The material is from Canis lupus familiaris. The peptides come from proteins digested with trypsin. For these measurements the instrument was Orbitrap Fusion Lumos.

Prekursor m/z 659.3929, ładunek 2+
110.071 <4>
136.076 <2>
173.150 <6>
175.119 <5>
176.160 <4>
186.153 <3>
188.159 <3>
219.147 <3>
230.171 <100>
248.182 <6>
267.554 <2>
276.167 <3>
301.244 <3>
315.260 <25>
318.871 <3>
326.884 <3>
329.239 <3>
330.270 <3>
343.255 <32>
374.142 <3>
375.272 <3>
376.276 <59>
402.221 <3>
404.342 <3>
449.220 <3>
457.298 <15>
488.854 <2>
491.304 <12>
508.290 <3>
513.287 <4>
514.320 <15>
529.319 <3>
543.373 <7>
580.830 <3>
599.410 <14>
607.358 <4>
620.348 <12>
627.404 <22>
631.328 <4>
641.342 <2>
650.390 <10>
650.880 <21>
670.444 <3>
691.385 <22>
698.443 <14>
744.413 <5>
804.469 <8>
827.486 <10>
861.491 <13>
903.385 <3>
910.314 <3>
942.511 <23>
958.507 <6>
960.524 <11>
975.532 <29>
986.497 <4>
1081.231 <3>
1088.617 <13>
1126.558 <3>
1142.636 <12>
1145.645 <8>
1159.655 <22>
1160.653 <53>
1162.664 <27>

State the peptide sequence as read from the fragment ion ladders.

Taking the precursor at m/z 659.3929 with its charge of 2+, we get a neutral mass of 1316.771 Da.

For the y series, read from the C-terminus and start from water plus a proton (19.018):
y1 376.276: +357.258 = K(+229.16)
y2 491.304: +115.028 = D
y3 620.348: +129.044 = E
y4 691.385: +71.037 = A
y5 804.469: +113.084 = L/I
y6 861.491: +57.022 = G
y7 975.532: +114.041 = N
End of the y ladder to MH+: 342.25 = L/I with the terminal +229.16

b ladder from the N-terminus, baseline proton = 1.007:
b1 343.255: +342.248 = L/I with the terminal +229.16
b2 457.298: +114.043 = N
b3 514.320: +57.022 = G
b4 627.404: +113.084 = L/I
b5 698.443: +71.039 = A
b6 827.486: +129.043 = E
b7 942.511: +115.025 = D
Step from the final b ion to the whole peptide (MH+ - H2O): 357.26 = K(+229.16)

matched_peptide = [+229.1629]-LNGLAEDK[+229.1629]; calculated_mass = 1316.771 Da. Note that the steps do not separate L from I.

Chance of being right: 99%
What each peak is:
230.17: cleaved tag
315.26: a1
343.26: b1
376.28: y1
457.30: b2
491.30: y2
514.32: b3
599.41: a4
620.35: y3
627.40: b4
650.39: precursor-18^2+
650.88: precursor-17^2+
670.44: a5
691.39: y4
698.44: b5
804.47: y5
827.49: b6
861.49: y6
942.51: b7
958.51: y7-17
975.53: y7